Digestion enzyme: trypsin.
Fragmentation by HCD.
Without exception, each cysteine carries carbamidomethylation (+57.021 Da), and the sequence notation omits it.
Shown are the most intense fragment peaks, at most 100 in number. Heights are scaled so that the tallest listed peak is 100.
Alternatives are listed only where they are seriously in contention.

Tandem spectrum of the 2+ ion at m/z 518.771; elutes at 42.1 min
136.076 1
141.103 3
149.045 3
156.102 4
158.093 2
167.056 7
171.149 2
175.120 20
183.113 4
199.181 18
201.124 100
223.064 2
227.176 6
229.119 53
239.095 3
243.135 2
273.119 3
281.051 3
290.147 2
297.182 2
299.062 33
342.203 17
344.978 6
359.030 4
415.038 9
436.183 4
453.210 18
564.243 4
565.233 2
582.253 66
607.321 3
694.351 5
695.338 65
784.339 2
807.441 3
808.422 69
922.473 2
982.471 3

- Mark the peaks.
  175.12 is y1, 290.15 is y2, 453.21 is y3, 582.25 is y4, 695.34 is y5, 808.42 is y6, 229.12 is b2, 342.20 is b3, 158.09 is y1-NH3, 273.12 is y2-NH3, 436.18 is y3-NH3, 564.24 is y4-H2O, 201.12 is a2, 199.18 is internal-IL-CO, 227.18 is internal-IL, 243.14 is internal-IQ[Deamidated], 136.08 is immonium Y

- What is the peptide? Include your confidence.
  DILIQ[Deamidated]YDR
Certainty: almost certain

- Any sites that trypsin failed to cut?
  No, none.